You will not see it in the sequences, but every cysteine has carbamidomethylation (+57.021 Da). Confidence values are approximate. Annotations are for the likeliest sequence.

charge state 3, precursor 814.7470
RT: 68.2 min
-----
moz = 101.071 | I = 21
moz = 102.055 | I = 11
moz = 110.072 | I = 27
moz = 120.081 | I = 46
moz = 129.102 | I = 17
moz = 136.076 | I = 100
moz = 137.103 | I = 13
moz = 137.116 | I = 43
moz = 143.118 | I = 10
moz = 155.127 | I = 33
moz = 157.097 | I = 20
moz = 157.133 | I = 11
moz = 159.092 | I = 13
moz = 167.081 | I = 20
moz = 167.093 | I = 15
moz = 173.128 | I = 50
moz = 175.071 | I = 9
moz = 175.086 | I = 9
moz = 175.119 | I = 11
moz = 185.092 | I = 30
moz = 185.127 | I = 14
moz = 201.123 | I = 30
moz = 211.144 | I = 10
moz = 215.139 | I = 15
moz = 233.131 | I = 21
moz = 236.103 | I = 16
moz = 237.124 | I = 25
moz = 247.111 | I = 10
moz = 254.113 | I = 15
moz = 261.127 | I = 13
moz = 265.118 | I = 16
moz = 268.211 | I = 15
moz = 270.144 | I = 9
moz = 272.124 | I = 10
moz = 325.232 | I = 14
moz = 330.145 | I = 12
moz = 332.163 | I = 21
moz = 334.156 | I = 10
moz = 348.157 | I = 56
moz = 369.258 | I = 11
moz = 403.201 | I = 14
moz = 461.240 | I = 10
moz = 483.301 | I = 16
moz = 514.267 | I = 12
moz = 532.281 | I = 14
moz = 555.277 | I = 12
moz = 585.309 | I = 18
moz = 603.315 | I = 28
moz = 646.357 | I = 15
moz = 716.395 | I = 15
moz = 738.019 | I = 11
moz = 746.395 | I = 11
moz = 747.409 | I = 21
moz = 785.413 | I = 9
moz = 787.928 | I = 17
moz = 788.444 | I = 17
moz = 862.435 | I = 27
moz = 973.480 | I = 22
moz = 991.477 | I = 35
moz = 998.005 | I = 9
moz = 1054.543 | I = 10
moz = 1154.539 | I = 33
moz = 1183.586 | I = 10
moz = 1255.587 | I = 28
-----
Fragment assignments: {"155.127": "y1", "268.211": "y2", "369.258": "y3", "483.301": "y4", "646.357": "y5", "747.409": "y6", "862.435": "y7", "991.477": "y8", "1154.539": "y9", "1255.587": "y10", "201.123": "b2", "348.157": "b3", "461.240": "b4", "532.281": "b5", "603.315": "b6", "716.395": "b7", "137.116": "y1-H2O", "330.145": "b3-H2O", "514.267": "b5-H2O", "585.309": "b6-H2O", "785.413": "b8-H2O", "173.128": "a2", "157.097": "internal-SP-CO", "157.133": "internal-IA-CO", "167.081": "internal-SP-H2O", "175.071": "internal-SS", "185.092": "internal-SP", "185.127": "internal-IA", "215.139": "internal-LT", "233.131": "internal-M(+15.99)I-CO", "237.124": "internal-TY-CO", "247.111": "internal-VM(+15.99)", "254.113": "internal-SPS-H2O", "261.127": "internal-M(+15.99)I", "265.118": "internal-TY", "272.124": "internal-SPS", "332.163": "internal-M(+15.99)IA", "403.201": "internal-M(+15.99)IAA", "102.055": "imm E", "136.076": "imm Y"}
Possible peptides:
- TVM(+15.99)IAAISPSSLTYEDTYNTLK(+8.01)	high, 99%
Monoisotopic mass: 2441.2127 Da
Mass error: +2.6 ppm
Share of listed intensity explained: 72%
Bond coverage: 16 of 21
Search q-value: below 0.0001
From protein: Kinesin-like protein KIF18B (KIF18B, Q86Y91)
Position in protein: 322-343
Species: Homo sapiens
Observed mass: 2441.219 Da
Stretches of unproven order: T1-V2, S8-L12

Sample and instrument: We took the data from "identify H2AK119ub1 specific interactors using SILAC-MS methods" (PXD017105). The sample analysed here came from Homo sapiens. Digestion enzyme: trypsin. The peptide ions were fragmented by HCD; the mass spectrometer was Q Exactive.